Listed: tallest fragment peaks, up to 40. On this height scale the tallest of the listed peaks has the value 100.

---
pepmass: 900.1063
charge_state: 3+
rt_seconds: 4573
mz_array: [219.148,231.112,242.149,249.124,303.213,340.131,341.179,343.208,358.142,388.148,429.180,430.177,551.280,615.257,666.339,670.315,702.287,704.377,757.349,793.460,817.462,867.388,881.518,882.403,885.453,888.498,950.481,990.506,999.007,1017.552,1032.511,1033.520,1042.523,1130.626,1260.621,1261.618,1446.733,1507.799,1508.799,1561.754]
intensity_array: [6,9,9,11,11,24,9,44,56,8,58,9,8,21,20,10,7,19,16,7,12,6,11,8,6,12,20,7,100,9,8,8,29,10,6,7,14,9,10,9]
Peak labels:
y2 +KR 303.213
y6 793.460
y8 +SH 1017.552
y9 +I 1130.626
y13 1446.733
y14 +D 1561.754
y17 2+ +PLQ 950.481
y18 2+ +P 999.007
y19 2+ +S 1042.523
b3 +C(pyrocam)TL 358.142
b4 +A 429.180
b5 +W 615.257
b6 +S 702.287
y19-H2O 2+ 1033.520
b3-H2O 340.131
internal-LQ 242.149
internal-PPLQD 551.280
Candidates:
- C(pyrocam)TLAWSPPLQDGGSDISHYVVEKR (tentative, 40%)
Measured neutral mass: 2697.297 Da

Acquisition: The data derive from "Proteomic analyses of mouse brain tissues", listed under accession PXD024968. Sample: Mus musculus. The proteins underwent trypsin digestion. Instrument: Q Exactive HF, HCD.